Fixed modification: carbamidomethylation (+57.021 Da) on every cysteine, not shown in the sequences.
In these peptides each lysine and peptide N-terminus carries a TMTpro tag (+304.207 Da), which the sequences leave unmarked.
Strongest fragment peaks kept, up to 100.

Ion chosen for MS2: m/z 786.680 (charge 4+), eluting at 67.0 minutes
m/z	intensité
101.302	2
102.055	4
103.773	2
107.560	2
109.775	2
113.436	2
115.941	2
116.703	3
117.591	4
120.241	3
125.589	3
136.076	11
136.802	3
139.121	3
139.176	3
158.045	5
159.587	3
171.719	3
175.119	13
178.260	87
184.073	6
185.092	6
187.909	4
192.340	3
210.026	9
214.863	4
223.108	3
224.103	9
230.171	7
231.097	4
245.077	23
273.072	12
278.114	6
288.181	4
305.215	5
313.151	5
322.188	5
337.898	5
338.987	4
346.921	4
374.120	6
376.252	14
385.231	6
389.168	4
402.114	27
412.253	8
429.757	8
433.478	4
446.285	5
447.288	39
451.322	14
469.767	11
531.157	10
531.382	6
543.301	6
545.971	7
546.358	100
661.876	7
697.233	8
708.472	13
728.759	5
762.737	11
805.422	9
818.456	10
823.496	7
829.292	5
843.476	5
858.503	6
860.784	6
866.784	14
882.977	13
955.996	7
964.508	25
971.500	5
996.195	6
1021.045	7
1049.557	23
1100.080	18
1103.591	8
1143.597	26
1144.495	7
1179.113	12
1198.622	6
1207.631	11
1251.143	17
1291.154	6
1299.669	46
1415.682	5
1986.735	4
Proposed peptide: AAVPSGASTGIYEALELRDN(deam)DKTR
P(correct): 99%
Chemical formula: C123[13C]14H225N33[15N]4O46; Calculated mass: 3142.6756 Da; Explained intensity: 57%; Backbone bonds with an ion: 18 of 23; Order not shown by the fragments: A14-E16, L17-D19, K22-T23
Assigned peaks: {"102.055": "Imm-E", "136.076": "Imm-Y", "175.119": "y1", "185.092": "int PS", "305.215": "intact tag", "313.151": "int PSGA", "376.252": "b1", "412.253": "y4 2+", "447.288": "b2", "469.767": "y5 2+", "545.971": "y11 3+", "546.358": "b3", "661.876": "y8 2+", "708.472": "y3", "762.737": "y17 3+", "805.422": "y19 3+", "818.456": "y11 2+", "823.496": "y4", "858.503": "b7", "866.784": "y21 3+", "882.977": "y12 2+", "955.996": "y13-NH3 2+", "964.508": "y13 2+", "1021.045": "y14 2+", "1049.557": "y15 2+", "1100.080": "y16 2+", "1103.591": "b10", "1143.597": "y17 2+", "1179.113": "y18 2+", "1198.622": "y19-H2O 2+", "1207.631": "y19 2+", "1251.143": "y20 2+", "1291.154": "y21-NH3 2+", "1299.669": "y21 2+"}

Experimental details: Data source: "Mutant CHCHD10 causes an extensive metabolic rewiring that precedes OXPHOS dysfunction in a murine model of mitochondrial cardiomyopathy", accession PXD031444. The analysed material came from Mus musculus. Sample details: material: heart. For digestion, trypsin was used. Instrument: Orbitrap Fusion Lumos; fragmentation: HCD.